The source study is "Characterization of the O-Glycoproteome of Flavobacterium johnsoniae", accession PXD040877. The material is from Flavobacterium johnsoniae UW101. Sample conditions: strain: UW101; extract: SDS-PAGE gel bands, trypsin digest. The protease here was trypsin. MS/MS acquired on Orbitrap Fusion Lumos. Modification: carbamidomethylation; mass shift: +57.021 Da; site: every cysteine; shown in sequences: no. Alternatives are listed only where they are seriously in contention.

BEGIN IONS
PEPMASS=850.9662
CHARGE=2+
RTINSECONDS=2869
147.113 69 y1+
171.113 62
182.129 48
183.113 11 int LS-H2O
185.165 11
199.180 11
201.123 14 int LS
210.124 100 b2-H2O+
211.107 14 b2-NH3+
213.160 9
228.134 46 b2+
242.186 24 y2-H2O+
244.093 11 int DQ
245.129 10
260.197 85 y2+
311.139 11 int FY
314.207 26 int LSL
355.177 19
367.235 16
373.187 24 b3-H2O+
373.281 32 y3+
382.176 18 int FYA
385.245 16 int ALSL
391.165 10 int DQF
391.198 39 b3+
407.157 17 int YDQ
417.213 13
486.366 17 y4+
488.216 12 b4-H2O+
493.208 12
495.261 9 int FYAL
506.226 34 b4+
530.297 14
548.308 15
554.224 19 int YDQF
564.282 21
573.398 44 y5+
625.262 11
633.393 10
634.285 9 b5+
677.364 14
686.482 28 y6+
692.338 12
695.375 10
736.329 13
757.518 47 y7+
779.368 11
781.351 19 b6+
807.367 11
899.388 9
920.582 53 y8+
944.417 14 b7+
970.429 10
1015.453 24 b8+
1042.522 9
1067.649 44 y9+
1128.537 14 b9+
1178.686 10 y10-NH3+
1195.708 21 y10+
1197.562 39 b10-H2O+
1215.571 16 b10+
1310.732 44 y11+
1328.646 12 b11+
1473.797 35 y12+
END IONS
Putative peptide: (+42.01)-GKYDQFYALSLILK
Estimated probability: 85%
Runners-up: none
Modifications: acetylation on the N-terminus
Elemental formula: C82H125N17O22
Calculated mass: 1699.9185 Da
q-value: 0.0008
Protein match: RagB/SusD domain protein (Fjoh_4558, A5FB66)
Position in protein: 128-141
Species: Flavobacterium johnsoniae